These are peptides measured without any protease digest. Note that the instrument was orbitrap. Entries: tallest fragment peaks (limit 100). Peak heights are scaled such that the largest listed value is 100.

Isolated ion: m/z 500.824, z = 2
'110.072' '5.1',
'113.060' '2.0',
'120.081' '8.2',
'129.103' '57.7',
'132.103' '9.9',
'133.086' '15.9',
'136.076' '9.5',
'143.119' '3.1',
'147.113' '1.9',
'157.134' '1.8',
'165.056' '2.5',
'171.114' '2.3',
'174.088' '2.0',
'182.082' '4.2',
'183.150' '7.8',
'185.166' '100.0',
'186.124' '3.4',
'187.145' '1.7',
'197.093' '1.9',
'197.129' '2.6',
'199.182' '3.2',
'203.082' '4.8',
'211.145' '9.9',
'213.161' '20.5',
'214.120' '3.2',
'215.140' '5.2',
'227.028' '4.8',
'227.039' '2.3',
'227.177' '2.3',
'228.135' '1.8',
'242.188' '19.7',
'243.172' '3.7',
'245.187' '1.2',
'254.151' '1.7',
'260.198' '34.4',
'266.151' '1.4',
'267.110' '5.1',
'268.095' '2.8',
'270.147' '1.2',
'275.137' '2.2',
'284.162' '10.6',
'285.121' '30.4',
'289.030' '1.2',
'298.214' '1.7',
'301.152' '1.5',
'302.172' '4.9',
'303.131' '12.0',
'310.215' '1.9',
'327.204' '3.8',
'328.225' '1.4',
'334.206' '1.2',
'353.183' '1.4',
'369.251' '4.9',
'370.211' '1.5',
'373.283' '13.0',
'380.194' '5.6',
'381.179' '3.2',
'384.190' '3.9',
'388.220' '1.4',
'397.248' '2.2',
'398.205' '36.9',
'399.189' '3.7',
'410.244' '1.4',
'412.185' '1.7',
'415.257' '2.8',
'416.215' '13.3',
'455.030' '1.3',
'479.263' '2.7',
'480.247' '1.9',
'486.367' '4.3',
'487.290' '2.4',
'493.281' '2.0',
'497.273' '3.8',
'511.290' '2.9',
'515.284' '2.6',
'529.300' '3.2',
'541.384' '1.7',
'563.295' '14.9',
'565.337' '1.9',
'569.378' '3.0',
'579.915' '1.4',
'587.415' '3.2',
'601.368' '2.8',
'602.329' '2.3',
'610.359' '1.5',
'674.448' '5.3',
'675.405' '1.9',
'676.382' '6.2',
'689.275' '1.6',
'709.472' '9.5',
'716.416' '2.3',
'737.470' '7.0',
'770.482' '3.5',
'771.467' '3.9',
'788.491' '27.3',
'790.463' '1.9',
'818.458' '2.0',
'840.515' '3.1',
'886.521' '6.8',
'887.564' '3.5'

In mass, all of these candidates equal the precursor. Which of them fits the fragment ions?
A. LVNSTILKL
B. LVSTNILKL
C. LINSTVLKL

Which one? A, LVNSTILKL. Matched b and y ions per candidate: 11 for A, 8 for B and 6 for C.

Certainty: secure, 99%
Matched peaks: [(132.103, "y1"), (185.166, "a2"), (213.161, "b2"), (242.188, "y2-H2O"), (243.172, "y2-NH3"), (260.198, "y2"), (284.162, "int STI-H2O"), (285.121, "int NST-H2O"), (301.152, "int VNS"), (302.172, "int STI"), (303.131, "int NST"), (310.215, "int TIL-H2O"), (327.204, "b3"), (328.225, "int TIL"), (373.283, "y3"), (415.257, "int STIL"), (416.215, "int NSTI"), (486.367, "y4"), (487.290, "a5"), (497.273, "b5-H2O"), (515.284, "b5"), (587.415, "y5"), (610.359, "b6-H2O"), (674.448, "y6"), (770.482, "y7-H2O"), (771.467, "y7-NH3"), (788.491, "y7"), (887.564, "y8")]